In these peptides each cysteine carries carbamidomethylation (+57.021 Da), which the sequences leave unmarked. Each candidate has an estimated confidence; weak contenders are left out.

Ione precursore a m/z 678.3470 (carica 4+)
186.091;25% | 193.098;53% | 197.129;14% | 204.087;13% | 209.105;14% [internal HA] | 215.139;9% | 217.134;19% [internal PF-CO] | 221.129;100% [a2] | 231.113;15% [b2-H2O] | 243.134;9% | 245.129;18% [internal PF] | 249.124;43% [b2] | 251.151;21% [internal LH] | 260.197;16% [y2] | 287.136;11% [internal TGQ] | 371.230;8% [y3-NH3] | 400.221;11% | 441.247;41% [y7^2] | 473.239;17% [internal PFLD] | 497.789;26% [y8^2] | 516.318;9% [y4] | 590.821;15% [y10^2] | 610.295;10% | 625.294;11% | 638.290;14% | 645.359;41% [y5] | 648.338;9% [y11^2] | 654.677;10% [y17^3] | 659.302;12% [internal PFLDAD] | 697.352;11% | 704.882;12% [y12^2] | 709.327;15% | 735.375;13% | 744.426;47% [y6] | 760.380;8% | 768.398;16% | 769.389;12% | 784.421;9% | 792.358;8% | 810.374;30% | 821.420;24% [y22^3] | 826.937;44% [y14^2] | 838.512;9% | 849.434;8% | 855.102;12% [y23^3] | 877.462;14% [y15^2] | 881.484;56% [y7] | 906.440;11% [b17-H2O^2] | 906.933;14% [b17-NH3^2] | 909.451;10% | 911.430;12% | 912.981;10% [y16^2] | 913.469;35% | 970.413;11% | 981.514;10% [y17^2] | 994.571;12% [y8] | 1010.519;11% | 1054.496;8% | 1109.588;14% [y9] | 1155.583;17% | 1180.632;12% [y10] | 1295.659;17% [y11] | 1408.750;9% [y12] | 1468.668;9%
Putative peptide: FTGQSDLHATPFLDADLHVEQQIK
Confidence: confident
Modifications: none
Molecular formula: C121H184N32O39
Calculated monoisotopic mass: 2709.3398 Da
Precursor error: +7.0 ppm
Intensity explained: 64%
Bond coverage: 16 of 23
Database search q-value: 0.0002
Measured neutral mass: 2709.359 Da

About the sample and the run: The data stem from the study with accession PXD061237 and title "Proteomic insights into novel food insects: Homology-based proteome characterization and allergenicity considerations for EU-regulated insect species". enzyme=trypsin. Which instrument? Q Exactive HF.